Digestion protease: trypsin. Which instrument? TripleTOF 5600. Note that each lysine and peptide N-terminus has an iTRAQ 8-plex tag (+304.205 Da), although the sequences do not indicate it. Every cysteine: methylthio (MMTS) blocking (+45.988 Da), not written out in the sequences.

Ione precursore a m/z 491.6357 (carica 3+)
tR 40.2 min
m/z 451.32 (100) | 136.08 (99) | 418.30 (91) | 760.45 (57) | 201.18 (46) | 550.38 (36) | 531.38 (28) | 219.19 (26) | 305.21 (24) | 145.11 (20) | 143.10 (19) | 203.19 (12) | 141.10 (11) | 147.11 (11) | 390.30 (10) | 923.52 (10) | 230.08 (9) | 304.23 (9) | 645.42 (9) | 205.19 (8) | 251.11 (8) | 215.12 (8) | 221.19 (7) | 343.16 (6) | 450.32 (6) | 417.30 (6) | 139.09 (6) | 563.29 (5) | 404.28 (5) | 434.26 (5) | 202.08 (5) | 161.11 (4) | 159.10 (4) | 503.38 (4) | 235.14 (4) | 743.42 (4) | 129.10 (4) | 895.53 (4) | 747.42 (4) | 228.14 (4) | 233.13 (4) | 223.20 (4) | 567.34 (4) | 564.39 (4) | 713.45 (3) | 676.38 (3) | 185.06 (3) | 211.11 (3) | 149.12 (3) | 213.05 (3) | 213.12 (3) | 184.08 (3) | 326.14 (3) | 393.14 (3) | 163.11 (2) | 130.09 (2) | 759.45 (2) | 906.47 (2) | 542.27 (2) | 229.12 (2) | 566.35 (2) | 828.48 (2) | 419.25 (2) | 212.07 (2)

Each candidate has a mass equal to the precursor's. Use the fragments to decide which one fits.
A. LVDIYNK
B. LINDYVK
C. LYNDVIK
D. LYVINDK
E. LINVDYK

Final answer: B, LINDYVK. Matched b and y ions by option: 2 for A, 9 for B, 3 for C, 3 for D and 5 for E.

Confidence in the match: high
Interpreted peaks:
136.08  immonium Y
228.14  IN internal
230.08  ND internal
305.21  whole tag
343.16  IND internal
390.30  a1
393.14  NDY internal
418.30  b1
451.32  y1
503.38  a2
531.38  b2
550.38  y2
645.42  b3
713.45  y3
743.42  b4-NH3
760.45  b4
828.48  y4
923.52  b5